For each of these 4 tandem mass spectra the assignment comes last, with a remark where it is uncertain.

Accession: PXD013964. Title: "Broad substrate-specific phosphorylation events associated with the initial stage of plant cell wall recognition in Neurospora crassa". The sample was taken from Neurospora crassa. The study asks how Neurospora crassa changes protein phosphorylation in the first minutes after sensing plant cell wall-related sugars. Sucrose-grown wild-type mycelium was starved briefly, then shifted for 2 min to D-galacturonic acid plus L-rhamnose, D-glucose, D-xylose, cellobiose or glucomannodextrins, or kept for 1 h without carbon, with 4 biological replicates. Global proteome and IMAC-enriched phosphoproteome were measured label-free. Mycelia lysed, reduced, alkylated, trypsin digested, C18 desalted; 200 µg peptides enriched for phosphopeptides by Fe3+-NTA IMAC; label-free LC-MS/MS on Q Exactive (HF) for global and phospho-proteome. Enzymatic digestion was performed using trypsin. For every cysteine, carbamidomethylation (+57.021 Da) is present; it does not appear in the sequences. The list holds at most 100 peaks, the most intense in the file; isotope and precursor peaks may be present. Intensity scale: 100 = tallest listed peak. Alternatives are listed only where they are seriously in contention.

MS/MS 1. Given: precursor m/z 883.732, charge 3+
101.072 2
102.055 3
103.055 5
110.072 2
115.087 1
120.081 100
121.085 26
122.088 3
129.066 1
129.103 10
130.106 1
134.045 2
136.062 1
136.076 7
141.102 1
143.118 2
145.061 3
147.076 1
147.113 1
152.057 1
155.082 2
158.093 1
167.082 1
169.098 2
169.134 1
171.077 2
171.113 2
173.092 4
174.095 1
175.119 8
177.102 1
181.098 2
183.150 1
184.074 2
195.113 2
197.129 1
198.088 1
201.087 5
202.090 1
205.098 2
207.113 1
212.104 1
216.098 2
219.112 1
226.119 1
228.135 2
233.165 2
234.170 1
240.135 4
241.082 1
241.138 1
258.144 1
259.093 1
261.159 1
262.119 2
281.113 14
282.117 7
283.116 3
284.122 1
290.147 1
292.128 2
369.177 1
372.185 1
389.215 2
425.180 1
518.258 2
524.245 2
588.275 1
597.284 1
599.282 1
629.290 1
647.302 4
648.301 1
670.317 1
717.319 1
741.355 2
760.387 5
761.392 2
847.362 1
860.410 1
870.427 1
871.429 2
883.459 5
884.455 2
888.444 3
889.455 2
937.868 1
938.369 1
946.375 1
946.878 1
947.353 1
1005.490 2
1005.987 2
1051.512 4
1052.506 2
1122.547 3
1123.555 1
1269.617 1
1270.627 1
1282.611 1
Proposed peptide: SGASS(ph)AVPREESAAFAYQLEEVDR 45%; or SGAS(ph)SAVPREESAAFAYQLEEVDR 40%; or SGASSAVPREES(ph)AAFAYQLEEVDR 10%
Observed mass: 2648.174 Da
Peak identities for the leading candidate:
120.081 imm. F
121.085 imm. F 13C
175.119 y1
136.076 imm. Y
760.387 y6
1051.512 y8
647.302 y5
888.444 y7
102.055 imm. E
1122.547 y9
122.088 imm. F 13C2
145.061 b2
216.098 b3
1005.490 y17++
518.258 y4
1052.506 y8 13C
1005.987 y17++ 13C
871.429 y7-NH3
761.392 y6 13C
195.113 y3++
143.118 internal-AV-CO
389.215 y3
741.355 y13-NH3++
292.128 internal-YQ
171.113 internal-AV
889.455 y7 13C
101.072 imm. Q
648.301 y5 13C
290.147 y2
129.066 internal-GA
1123.555 y9 13C
259.093 internal-EE
158.093 y1-NH3
241.082 internal-EE-H2O
197.129 internal-VP
198.088 b3-H2O
870.427 y7-H2O
629.290 y5-H2O
670.317 internal-PREESA
599.282 internal-PREES
1282.611 b14-H3PO4
1269.617 y10
372.185 y3-NH3
169.134 internal-VP-CO
219.112 internal-AF
1270.627 y10 13C

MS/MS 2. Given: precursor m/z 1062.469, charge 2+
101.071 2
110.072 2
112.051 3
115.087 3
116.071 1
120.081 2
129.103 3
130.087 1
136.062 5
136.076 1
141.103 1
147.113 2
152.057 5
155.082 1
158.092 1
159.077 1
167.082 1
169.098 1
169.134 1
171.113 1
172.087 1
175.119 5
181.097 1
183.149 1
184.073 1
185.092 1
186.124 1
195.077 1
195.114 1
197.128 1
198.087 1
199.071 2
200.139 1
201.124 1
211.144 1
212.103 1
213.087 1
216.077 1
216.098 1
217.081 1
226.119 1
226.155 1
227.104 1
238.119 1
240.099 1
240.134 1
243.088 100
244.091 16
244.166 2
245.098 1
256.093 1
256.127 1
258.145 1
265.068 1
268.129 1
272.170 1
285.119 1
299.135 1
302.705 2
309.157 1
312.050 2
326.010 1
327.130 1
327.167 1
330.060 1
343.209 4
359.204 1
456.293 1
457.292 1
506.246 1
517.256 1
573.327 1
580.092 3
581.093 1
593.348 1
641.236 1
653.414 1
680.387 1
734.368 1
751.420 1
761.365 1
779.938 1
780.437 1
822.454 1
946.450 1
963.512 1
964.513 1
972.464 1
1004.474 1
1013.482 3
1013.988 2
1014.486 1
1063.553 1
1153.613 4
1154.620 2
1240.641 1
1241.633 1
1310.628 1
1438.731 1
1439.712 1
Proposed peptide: DTQSSS(ph)PTSPSFAASHLPAR 35%; or DT(ph)QSSSPTSPSFAASHLPAR 30%; or DTQS(ph)SSPTSPSFAASHLPAR 15%; or DTQSS(ph)SPTSPSFAASHLPAR 10%
Observed mass: 2122.923 Da
Peak identities for the leading candidate:
175.119 y1
343.209 y3
1153.613 y11
1013.482 p-H3PO4++
101.071 imm. Q
110.072 imm. H
120.081 imm. F
199.071 b2-H2O
1013.988 p-H3PO4++ 13C
1154.620 y11 13C
327.130 b3-H2O
1438.731 y14
1240.641 y12
822.454 y8
680.387 y6
751.420 y7
456.293 y4
1014.486 p-H3PO4++ 13C2
158.092 y1-NH3
457.292 y4 13C
593.348 y5

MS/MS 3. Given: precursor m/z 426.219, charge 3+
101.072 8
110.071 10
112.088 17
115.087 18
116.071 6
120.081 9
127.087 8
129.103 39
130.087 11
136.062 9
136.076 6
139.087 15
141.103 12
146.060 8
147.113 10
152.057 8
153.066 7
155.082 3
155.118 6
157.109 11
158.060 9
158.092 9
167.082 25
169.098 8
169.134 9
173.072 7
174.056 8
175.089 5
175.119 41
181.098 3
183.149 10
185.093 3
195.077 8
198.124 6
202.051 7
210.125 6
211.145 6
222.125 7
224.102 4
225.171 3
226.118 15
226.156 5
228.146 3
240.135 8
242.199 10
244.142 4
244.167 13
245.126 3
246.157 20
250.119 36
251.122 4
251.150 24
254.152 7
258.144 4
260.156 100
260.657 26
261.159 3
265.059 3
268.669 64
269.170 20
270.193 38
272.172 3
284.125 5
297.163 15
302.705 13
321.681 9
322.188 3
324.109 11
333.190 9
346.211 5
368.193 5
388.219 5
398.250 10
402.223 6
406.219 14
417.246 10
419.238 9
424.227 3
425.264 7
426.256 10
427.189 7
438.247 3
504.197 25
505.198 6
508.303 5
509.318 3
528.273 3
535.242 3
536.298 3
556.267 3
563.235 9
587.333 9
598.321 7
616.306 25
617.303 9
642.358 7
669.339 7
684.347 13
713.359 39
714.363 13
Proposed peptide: RS(ph)PTIPQAAQK 80%; or RSPT(ph)IPQAAQK 5%
Observed mass: 1275.635 Da
Peak identities for the leading candidate:
129.103 y1-H2O
504.197 b4-H2O
112.088 imm. R-NH3
324.109 b2
130.087 y1-NH3
147.113 y1
417.246 y4
321.681 y6++
101.072 imm. Q
642.358 y6
505.198 b4-H2O 13C
346.211 y3
258.144 y2-NH3
424.227 b4-H3PO4
528.273 y5-NH3

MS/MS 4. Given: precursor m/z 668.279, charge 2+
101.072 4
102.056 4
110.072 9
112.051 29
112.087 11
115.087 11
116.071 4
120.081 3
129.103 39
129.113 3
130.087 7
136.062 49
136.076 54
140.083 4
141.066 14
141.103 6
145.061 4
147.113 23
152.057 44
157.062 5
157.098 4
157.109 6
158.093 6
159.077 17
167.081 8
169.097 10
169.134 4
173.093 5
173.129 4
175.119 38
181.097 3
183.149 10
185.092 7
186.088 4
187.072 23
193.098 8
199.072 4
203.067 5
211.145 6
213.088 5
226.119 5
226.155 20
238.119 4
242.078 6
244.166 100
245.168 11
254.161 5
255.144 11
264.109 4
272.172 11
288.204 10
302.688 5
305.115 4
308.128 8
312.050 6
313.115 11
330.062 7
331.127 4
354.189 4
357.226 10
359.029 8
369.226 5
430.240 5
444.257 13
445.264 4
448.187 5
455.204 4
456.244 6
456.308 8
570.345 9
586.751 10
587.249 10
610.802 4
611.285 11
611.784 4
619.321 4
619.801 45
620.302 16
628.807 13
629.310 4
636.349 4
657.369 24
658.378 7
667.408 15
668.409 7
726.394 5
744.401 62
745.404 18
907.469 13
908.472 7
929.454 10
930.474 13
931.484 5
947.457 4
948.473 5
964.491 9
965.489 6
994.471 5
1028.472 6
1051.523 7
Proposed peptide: ADSGYSSNVS(ph)LR 90%
PTMs: phosphorylation on S10; Molecular formula: C51H83N16O24P; Calculated monoisotopic mass: 1334.5504 Da; Intensity explained: 31%; Observed mass: 1334.543 Da
Peak identities:
744.401 y7-H3PO4
136.076 imm. Y
175.119 y1
657.369 y6-H3PO4
187.072 b2
745.404 y7-H3PO4 13C
159.077 a2
907.469 y8-H3PO4
313.115 b4-H2O
112.087 imm. R-NH3
357.226 y3-H3PO4
288.204 y2
964.491 y9-H3PO4
570.345 y5-H3PO4
308.128 internal-SGY
658.378 y6-H3PO4 13C
1051.523 y10-H3PO4
908.472 y8-H3PO4 13C
158.093 y1-NH3
965.489 y9-H3PO4 13C
157.109 y1-H2O
331.127 b4
455.204 y3
129.113 imm. R